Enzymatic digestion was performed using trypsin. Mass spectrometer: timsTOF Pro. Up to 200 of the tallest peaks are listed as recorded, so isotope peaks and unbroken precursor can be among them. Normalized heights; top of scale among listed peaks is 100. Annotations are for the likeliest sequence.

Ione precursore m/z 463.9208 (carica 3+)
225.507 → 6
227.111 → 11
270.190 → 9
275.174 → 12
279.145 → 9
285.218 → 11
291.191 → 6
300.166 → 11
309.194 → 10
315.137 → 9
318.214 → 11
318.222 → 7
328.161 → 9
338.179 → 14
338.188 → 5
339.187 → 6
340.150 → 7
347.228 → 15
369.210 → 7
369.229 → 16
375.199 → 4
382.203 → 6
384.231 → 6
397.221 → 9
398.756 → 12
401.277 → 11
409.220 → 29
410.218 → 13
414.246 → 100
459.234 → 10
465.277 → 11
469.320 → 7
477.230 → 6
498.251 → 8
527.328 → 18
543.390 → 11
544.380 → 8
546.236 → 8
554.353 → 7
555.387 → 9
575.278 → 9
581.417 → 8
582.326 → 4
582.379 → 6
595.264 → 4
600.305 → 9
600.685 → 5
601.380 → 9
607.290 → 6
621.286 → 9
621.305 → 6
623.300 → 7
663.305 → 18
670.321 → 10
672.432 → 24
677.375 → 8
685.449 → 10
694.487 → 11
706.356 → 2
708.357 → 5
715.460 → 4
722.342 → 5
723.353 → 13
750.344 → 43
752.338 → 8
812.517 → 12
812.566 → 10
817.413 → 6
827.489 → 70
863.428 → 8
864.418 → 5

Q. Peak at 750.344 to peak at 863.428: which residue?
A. A gap of 113.084 fits leucine or isoleucine (L/I), residue mass 113.084.

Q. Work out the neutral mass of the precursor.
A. Neutral mass: 1388.741 Da; formula: (m/z − 1.00728) × 3.

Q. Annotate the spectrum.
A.
414.246  y_4
527.328  y_5
338.179  b_3
409.220  b_4
621.305  b_6
750.344  b_7
863.428  b_8
300.166  y_3-NH3
397.221  y_4-NH3
722.342  a_7

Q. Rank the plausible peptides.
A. SLHAPDELLPAAR
Match probability: 0.99
Also possible: none in contention

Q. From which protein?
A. Enoyl-CoA hydratase (CCNA_00996, A0A0H3C8D1), residues 195 to 207.

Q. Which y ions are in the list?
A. y4 and y5.